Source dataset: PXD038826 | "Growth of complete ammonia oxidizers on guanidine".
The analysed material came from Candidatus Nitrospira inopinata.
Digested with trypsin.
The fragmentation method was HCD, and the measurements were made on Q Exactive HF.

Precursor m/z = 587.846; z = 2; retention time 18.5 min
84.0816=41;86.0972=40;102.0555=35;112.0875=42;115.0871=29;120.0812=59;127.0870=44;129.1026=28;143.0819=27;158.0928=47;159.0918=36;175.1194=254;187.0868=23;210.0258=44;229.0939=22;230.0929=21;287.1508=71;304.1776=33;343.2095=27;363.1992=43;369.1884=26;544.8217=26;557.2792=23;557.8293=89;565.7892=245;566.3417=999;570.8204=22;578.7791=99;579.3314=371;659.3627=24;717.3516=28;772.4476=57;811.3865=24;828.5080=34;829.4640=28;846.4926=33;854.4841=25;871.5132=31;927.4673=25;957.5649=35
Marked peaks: 86.0972 -> immonium L/I, 112.0875 -> immonium R-17, 120.0812 -> immonium F, 158.0928 -> y1-17, 175.1194 -> y1, 287.1508 -> b2-17, 304.1776 -> b2, 579.3314 -> precursor-17^2, 659.3627 -> b5, 772.4476 -> b6, 829.4640 -> b7, 854.4841 -> y7-17, 871.5132 -> y7
Potential peptides:
#1 FRQNLLGK(carb)R (highly likely, 90%)
Modified residues: carbamylation on K8
Elemental formula: C51H87N19O13
Bonds covered: 5 of 8
Neutral mass: 1173.677 Da